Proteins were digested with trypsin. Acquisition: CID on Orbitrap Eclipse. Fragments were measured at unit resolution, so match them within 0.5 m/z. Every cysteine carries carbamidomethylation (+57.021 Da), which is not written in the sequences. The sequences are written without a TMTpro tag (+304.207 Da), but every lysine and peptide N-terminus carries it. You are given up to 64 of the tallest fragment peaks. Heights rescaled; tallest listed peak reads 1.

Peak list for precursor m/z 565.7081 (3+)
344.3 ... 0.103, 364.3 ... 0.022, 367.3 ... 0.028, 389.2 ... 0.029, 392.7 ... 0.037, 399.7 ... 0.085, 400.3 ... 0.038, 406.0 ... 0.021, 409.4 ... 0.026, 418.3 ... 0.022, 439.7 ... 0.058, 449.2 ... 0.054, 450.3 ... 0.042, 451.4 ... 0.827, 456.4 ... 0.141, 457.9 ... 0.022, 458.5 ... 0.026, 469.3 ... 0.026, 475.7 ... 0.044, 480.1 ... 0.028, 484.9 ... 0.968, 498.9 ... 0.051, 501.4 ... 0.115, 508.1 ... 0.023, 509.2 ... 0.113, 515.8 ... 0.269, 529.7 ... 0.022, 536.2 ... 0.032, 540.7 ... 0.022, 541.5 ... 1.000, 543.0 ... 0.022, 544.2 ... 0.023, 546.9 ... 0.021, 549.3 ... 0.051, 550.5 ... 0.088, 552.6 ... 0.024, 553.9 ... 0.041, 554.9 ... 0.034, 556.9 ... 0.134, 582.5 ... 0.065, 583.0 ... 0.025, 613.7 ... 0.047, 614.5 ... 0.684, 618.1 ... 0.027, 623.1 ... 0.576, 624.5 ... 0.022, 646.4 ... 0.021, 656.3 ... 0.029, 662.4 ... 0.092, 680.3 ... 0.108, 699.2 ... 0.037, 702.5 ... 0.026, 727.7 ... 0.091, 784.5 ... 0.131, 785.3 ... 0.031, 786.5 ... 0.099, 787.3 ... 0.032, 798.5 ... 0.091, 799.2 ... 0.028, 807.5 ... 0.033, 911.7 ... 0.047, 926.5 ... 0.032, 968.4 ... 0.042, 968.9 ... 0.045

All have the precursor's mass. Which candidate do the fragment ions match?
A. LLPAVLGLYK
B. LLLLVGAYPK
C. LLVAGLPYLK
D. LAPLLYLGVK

Choice A, LLPAVLGLYK. Matched b and y ions by option: 14 for A, 3 for B, 7 for C and 6 for D.

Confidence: 99%
Explained peaks:
y1 451.4
y2 614.5
y3 727.7
y4 784.5
y8++ 583.0
b1 418.3
b5 798.5
b5++ 399.7
b6 911.7
b6++ 456.4
b7++ 484.9
b8++ 541.5
b9++ 623.1